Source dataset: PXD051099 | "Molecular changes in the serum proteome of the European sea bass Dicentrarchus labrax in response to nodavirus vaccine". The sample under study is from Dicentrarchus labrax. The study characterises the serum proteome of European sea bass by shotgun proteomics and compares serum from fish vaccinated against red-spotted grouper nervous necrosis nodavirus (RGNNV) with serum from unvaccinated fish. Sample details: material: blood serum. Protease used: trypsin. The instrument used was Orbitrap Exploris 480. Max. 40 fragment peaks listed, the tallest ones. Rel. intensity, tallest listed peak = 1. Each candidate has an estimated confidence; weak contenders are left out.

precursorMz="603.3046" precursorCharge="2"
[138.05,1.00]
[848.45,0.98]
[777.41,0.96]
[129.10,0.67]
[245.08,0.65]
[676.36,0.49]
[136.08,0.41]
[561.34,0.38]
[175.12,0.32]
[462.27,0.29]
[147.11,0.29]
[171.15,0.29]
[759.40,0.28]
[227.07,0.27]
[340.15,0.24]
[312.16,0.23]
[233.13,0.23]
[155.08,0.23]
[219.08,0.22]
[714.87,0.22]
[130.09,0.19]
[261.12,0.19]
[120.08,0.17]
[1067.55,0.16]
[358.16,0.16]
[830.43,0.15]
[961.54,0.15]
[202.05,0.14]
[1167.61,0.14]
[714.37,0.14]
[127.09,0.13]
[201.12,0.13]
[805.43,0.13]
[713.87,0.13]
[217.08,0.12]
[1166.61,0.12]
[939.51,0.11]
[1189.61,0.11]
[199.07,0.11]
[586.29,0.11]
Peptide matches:
  EDIATDVTVSR (prob. 0.99)
Precursor mass error: +0.9 ppm; Explained intensity: 49%; Precursor neutral mass: 1204.595 Da
Peak identities: 175.12 -> y(1), 201.12 -> int. VT, 217.08 -> a(2), 227.07 -> b(2)-H2O, 245.08 -> b(2), 340.15 -> b(3)-H2O, 358.16 -> b(3), 462.27 -> y(4), 561.34 -> y(5), 676.36 -> y(6), 759.40 -> y(7)-H2O, 777.41 -> y(7), 830.43 -> y(8)-H2O, 848.45 -> y(8), 961.54 -> y(9)